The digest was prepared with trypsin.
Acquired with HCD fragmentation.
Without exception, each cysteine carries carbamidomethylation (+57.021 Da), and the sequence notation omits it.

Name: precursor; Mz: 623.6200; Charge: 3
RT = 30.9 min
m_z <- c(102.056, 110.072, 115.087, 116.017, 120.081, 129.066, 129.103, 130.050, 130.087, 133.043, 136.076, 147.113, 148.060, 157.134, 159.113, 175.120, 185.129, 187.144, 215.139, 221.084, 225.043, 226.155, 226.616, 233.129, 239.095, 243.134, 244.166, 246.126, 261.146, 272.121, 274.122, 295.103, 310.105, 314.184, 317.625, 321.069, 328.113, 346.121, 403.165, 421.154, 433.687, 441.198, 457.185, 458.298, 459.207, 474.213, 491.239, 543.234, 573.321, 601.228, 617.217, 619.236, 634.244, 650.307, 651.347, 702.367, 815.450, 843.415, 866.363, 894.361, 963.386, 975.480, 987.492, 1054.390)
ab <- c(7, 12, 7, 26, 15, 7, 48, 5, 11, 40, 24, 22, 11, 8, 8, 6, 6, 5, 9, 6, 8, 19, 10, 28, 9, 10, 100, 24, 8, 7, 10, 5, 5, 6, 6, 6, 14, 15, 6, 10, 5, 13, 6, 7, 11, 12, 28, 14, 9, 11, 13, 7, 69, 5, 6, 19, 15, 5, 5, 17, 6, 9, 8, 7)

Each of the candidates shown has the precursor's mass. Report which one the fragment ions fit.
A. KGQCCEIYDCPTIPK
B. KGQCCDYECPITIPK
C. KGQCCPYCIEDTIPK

C, which is KGQCCPYCIEDTIPK.

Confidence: 90%
Peaks accounted for: 102.056 imm E; 129.103 y1-H2O; 130.087 y1-NH3; 133.043 imm C(cam); 136.076 imm Y; 147.113 y1; 226.155 y2-H2O; 244.166 y2; 314.184 b3; 317.625 b5^2; 403.165 int CIE; 421.154 int CPY; 457.185 b4-NH3; 458.298 y4; 459.207 int IEDT; 474.213 b4; 573.321 y5; 617.217 b5-NH3; 634.244 b5; 702.367 y6; 815.450 y7; 866.363 a7; 894.361 b7; 975.480 y8; 1054.390 b8